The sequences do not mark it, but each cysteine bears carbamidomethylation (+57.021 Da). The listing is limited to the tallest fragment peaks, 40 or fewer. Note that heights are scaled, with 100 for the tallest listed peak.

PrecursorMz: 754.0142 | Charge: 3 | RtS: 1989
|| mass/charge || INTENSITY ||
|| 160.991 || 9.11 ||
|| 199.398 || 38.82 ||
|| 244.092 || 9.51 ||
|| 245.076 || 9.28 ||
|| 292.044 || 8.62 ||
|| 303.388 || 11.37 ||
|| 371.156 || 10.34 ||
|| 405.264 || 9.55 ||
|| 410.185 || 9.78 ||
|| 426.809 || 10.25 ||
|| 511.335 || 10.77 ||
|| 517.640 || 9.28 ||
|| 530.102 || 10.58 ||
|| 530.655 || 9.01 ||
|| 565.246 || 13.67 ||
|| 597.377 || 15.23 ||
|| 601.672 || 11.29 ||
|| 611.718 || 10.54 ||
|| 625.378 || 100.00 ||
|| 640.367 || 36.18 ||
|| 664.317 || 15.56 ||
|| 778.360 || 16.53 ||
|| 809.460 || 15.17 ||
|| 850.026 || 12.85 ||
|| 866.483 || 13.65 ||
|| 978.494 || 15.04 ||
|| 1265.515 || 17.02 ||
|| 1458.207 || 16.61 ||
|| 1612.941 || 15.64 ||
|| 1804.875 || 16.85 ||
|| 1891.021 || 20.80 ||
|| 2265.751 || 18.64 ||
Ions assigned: 565.246 is y(5), 664.317 is y(6), 778.360 is y(7), 1265.515 is y(12), 511.335 is b(5), 625.378 is b(6), 809.460 is b(8), 866.483 is b(9), 978.494 is b(10)-NH3, 244.092 is int GEG, 371.156 is int PSGE
Proposed sequence: RLIGANPSGEGGEDENVDDTSK
Confidence: probable
Molecular formula: C90H146N28O40; Calculated monoisotopic mass: 2259.0251 Da; Share of listed intensity explained: 43%; Backbone bonds with an ion: 8 of 21; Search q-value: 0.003; Peptide ends: one end was not made by the enzyme; Order not fixed by the main ion series: R1-A5, P7-S8, G11-E15, D18-K22

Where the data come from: Species: Schistosoma mansoni. Reanalysis of shotgun proteomics data from dissected esophageal fragments of adult Schistosoma mansoni worms, aimed at characterising esophageal gland proteins (such as MEG proteins) as potential vaccine antigens. The original design compared esophageal fragments with the posterior male body as a reference proteome. The protein sample was treated with trypsin for digestion. Tandem mass spectra were obtained on Q Exactive HF.